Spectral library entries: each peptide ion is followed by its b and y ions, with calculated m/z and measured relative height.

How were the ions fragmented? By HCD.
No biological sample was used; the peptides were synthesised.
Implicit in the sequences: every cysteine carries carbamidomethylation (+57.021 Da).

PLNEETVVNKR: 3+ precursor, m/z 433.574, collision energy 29
Ion at 175.119, int. 24 y1;
Ion at 211.144, int. 16 b2;
Ion at 258.666, int. 16 y4++;
Ion at 303.214, int. 6 y2;
Ion at 308.200, int. 4 y5++;
Ion at 325.187, int. 17 b3;
Ion at 358.724, int. 4 y6++;
Ion at 417.257, int. 56 y3;
Ion at 423.246, int. 6 y7++;
Ion at 454.230, int. 20 b4;
Ion at 487.767, int. 9 y8++;
Ion at 516.325, int. 100 y4;
Ion at 544.788, int. 40 y9++;
Ion at 583.272, int. 19 b5;
Ion at 601.330, int. 35 y10++;
Ion at 615.394, int. 31 y5;
Ion at 684.320, int. 17 b6;
Ion at 716.441, int. 25 y6;
Ion at 845.484, int. 17 y7;
Ion at 974.527, int. 10 y8

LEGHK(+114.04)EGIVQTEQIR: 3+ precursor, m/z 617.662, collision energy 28
Ion at 175.119, int. 9 y1;
Ion at 243.134, int. 11 b2;
Ion at 288.203, int. 5 y2;
Ion at 300.155, int. 2 b3;
Ion at 323.680, int. 3 y5++;
Ion at 387.709, int. 6 y6++;
Ion at 404.701, int. 2 b6++;
Ion at 416.262, int. 11 y3;
Ion at 433.212, int. 5 b7++;
Ion at 437.243, int. 9 y7++;
Ion at 489.754, int. 30 b8++;
Ion at 539.288, int. 27 b9++;
Ion at 545.304, int. 25 y4;
Ion at 603.317, int. 12 b10++;
Ion at 646.352, int. 91 y5;
Ion at 653.841, int. 3 b11++;
Ion at 679.352, int. 5 b5;
Ion at 707.886, int. 4 y11++;
Ion at 718.362, int. 2 b12++;
Ion at 774.410, int. 100 y6;
Ion at 776.416, int. 9 y12++;
Ion at 782.392, int. 1 b13++;
Ion at 804.926, int. 15 y13++;
Ion at 808.395, int. 10 b6;
Ion at 865.416, int. 12 b7;
Ion at 869.448, int. 7 y14++;
Ion at 873.479, int. 43 y7;
Ion at 978.500, int. 36 b8;
Ion at 986.563, int. 2 y8;
Ion at 1043.584, int. 3 y9;
Ion at 1077.569, int. 15 b9;
Ion at 1172.627, int. 1 y10;
Ion at 1205.627, int. 2 b10

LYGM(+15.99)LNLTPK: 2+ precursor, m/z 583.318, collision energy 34
Ion at 147.113, int. 57 y1;
Ion at 244.166, int. 88 y2;
Ion at 277.155, int. 24 b2;
Ion at 334.176, int. 16 b3;
Ion at 345.213, int. 37 y3;
Ion at 481.212, int. 9 b4;
Ion at 572.340, int. 20 y5;
Ion at 685.424, int. 29 y6;
Ion at 708.339, int. 6 b6;
Ion at 832.460, int. 7 y7;
Ion at 889.481, int. 100 y8;
Ion at 1052.544, int. 25 y9

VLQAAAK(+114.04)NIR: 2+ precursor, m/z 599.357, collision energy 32
Ion at 175.119, int. 15 y1;
Ion at 213.160, int. 23 b2;
Ion at 341.218, int. 16 b3;
Ion at 358.214, int. 6 y5++;
Ion at 393.733, int. 6 y6++;
Ion at 402.246, int. 14 y3;
Ion at 412.255, int. 6 b4;
Ion at 549.823, int. 6 y9++;
Ion at 644.384, int. 20 y4;
Ion at 715.421, int. 43 y5;
Ion at 786.458, int. 59 y6;
Ion at 857.495, int. 100 y7;
Ion at 985.554, int. 69 y8